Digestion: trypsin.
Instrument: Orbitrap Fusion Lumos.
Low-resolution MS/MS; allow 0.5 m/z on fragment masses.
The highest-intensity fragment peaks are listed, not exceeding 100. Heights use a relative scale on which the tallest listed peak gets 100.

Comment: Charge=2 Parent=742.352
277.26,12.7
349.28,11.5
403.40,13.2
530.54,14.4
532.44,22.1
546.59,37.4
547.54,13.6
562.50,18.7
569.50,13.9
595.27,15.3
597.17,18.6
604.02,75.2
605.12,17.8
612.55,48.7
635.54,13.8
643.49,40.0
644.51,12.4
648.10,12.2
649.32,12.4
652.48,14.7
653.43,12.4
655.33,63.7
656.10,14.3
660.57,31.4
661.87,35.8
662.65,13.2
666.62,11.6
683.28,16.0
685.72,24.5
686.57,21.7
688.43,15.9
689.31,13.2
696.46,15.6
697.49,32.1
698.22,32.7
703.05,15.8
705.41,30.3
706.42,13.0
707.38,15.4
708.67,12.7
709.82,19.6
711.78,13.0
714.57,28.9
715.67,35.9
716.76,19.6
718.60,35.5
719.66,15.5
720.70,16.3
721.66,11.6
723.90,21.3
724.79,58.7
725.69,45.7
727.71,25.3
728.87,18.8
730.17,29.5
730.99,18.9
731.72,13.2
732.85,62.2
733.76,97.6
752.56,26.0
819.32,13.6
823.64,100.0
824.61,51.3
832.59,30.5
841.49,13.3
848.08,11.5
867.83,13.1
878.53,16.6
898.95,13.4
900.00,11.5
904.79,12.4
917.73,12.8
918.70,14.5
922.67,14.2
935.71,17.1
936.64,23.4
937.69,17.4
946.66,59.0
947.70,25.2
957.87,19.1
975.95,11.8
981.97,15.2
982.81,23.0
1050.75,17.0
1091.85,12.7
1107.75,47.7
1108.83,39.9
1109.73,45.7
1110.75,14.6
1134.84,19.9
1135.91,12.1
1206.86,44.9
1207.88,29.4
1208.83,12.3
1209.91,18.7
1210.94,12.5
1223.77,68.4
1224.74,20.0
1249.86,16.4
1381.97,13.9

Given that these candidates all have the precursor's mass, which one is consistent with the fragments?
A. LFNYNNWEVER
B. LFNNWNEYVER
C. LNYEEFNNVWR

Choice A (LFNYNNWEVER).

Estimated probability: 99%
Assignments:
733.76  precursor-H2O 2+
1223.77  y9
946.66  y7
612.55  y9 2+
1109.73  y8
718.60  y5
832.59  y6
947.70  y7 M+1
532.44  y4
1224.74  y9 M+1
719.66  y5 M+1
652.48  b5
1110.75  y8 M+1
403.40  y3